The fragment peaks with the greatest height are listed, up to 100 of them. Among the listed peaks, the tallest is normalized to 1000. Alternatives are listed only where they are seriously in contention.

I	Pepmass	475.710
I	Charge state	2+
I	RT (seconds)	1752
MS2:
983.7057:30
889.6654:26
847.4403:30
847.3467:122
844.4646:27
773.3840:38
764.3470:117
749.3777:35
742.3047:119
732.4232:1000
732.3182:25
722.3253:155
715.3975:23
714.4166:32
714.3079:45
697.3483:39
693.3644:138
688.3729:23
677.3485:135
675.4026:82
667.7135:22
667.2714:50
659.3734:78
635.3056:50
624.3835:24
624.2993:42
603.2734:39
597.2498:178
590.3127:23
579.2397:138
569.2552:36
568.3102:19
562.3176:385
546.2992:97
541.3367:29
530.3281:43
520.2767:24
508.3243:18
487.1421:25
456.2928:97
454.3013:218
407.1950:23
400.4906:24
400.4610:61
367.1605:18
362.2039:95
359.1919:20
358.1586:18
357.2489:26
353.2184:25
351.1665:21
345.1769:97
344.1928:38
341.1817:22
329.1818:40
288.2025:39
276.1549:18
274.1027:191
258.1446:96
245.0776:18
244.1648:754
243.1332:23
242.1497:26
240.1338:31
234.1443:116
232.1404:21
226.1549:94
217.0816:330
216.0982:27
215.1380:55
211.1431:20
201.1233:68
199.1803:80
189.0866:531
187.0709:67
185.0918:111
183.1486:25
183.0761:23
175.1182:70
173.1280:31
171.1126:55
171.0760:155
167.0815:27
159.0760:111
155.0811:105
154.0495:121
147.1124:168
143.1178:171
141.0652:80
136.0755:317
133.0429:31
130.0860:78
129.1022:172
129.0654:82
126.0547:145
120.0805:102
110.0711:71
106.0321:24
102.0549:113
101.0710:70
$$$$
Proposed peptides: {"GEEDLMEK": "strong"}
Modifications: none
Theoretical neutral mass: 949.4063 Da
Intensity explained: 11%
Protein match: T-complex protein 1 subunit theta (G4VPS5)
Location: 271-278
Organism: Schistosoma mansoni
Neutral mass: 949.405 Da
Order taken from the database: G1-E2
Peaks accounted for: 129.1022 y1-H2O, 147.1124 y1, 764.3470 y6, 102.0549 immonium E, 159.0760 a2, 258.1446 y2-H2O, 130.0860 y1-NH3, 187.0709 b2, 635.3056 y5, 520.2767 y4, 407.1950 y3, 276.1549 y2
Probably mixed in: SEGLSLQSK, charge 2, m/z 474.75; its peaks: 217.0816 b2, 234.1443 y2, 274.1027 b3, 362.2039 y3, 562.3176 y5, 675.4026 y6, 732.4232 y7

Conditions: The sample comes from Schistosoma mansoni. The sample was digested using trypsin. MS instrument: Q Exactive HF.